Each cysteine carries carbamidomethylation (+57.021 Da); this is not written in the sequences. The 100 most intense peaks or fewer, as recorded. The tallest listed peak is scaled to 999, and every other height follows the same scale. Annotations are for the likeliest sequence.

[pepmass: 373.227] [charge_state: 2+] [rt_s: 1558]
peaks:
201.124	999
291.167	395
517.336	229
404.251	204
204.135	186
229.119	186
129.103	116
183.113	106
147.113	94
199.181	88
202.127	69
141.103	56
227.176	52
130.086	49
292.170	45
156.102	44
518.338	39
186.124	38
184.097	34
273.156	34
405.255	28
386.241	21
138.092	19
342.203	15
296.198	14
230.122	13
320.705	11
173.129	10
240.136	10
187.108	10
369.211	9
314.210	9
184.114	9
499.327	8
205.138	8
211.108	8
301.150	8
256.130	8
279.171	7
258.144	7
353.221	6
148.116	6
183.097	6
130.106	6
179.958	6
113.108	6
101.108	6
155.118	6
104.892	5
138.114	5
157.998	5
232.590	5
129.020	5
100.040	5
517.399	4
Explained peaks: y(1)+ +K 147.113, y(2)+ +G 204.135, y(3)+ +S 291.167, y(4)+ +L 404.251, y(5)+ +L 517.336, b(2)+ +DL 229.119, b(3)+ +L 342.203, y(1)-H2O+ 129.103, y(1)-NH3+ 130.086, y(2)-H2O+ 186.124, y(2)-NH3+ 187.108, y(3)-H2O+ 273.156, y(4)-H2O+ 386.241, y(5)-H2O+ 499.327, b(2)-H2O+ 211.108, a(2)+ 201.124, a(3)+ 314.210, LL-CO internal 199.181, LL internal 227.176, LSG-H2O internal 240.136, LSG internal 258.144, imm(K) 101.108, y(1)-H2O+ isotope 130.106, y(1)+ isotope 148.116, a(2)+ isotope 202.127, y(2)+ isotope 205.138, b(2)+ isotope 230.122, y(3)+ isotope 292.170, y(4)+ isotope 405.255, y(5)+ isotope 518.338
Peptide: DLLLSGK
Conf.: very strong, 99%
Formula: C33H60N8O11 | Theoretical neutral mass: 744.4382 Da | Explained intensity: 88% | Residues whose order the peaks leave open: D1-L2

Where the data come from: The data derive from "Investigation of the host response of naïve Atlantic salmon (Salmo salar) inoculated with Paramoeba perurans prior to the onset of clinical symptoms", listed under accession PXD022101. The sample is from Salmo salar. The sample: material: blood serum. Peptides were generated by digestion with trypsin. Instrument: Q Exactive; fragmentation: HCD.